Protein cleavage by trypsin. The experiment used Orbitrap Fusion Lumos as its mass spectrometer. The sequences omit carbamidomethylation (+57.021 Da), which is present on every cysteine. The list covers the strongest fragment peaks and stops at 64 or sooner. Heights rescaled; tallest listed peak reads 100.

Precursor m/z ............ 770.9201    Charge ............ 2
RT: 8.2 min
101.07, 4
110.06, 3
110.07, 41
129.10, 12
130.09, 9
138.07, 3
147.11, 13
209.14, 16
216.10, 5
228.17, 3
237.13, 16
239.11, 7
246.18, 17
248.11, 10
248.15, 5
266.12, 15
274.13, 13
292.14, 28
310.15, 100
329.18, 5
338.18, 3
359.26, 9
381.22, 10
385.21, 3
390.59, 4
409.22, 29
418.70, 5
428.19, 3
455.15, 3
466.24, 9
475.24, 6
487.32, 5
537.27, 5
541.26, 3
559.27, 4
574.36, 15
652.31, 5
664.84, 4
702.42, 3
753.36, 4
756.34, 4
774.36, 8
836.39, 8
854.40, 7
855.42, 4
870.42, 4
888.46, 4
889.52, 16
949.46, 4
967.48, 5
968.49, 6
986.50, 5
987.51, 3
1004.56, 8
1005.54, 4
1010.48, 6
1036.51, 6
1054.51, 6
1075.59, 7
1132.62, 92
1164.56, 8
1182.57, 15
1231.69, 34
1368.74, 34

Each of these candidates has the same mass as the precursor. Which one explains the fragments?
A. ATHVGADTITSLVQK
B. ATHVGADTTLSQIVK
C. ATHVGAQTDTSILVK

Best fit: B
b and y ion matches: 17 for A, 20 for B and 13 for C.

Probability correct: 99%
Ions assigned:
mz,ion
101.07,immonium Q
110.07,immonium H
129.10,y1-18
130.09,y1-17
147.11,y1
209.14,internal-HV-28
216.10,internal-SQ
228.17,y2-18
237.13,internal-HV
239.11,internal-TH
246.18,y2
292.14,b3-18
310.15,b3
329.18,internal-LSQ
338.18,internal-THV
359.26,y3
381.22,a4
409.22,b4
418.70,b9-18(2+)
466.24,b5
475.24,b10-18(2+)
487.32,y4
537.27,b6
574.36,y5
652.31,b7
836.39,b9-18
854.40,b9
889.52,y8
967.48,b10
968.49,b10 M+1
1004.56,y9
1036.51,b11-18
1054.51,b11
1075.59,y10
1132.62,y11
1164.56,b12-18
1182.57,b12
1231.69,y12
1368.74,y13